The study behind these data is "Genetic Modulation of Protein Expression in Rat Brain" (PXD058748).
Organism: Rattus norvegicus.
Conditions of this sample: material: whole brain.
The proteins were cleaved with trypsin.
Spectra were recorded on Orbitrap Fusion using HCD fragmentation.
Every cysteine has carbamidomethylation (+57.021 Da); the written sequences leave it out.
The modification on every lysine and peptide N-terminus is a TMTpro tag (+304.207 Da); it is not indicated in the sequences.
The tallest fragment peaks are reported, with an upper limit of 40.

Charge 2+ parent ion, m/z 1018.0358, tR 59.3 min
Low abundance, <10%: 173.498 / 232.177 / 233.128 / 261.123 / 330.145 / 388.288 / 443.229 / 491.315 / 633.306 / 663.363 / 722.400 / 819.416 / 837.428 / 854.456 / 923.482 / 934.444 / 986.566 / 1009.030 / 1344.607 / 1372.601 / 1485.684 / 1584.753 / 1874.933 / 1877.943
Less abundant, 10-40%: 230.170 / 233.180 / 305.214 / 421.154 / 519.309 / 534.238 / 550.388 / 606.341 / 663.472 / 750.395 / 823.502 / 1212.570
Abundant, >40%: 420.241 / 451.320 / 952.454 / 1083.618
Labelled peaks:
451.320 → y1
550.388 → y2
663.472 → y3
823.502 → y4
986.566 → y5
1083.618 → y6
420.241 → b1
519.309 → b2
606.341 → b3
663.363 → b4
750.395 → b5
837.428 → b6
952.454 → b7
1212.570 → b9
1372.601 → b10
1485.684 → b11
1584.753 → b12
819.416 → b6-H2O
934.444 → b7-H2O
491.315 → a2
722.400 → a5
1344.607 → a10
1009.030 → parent-H2O++
233.128 → internal PY-CO
261.123 → internal PY
421.154 → internal PYC
534.238 → internal PYCL
633.306 → internal PYCLV
305.214 → intact tag
Possible peptides:
#1 DVSGSSDPYCLVK, high, 99%
PTMs: only the fixed ones
Precursor error: -0.9 ppm
Intensity explained: 87%
Bonds covered: 12 of 12
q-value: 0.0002
From protein: RAS protein activator like 1 (Rasal1, D3ZHY9)
Location: 21-33
Organism: Rattus norvegicus
Neutral mass: 2034.057 Da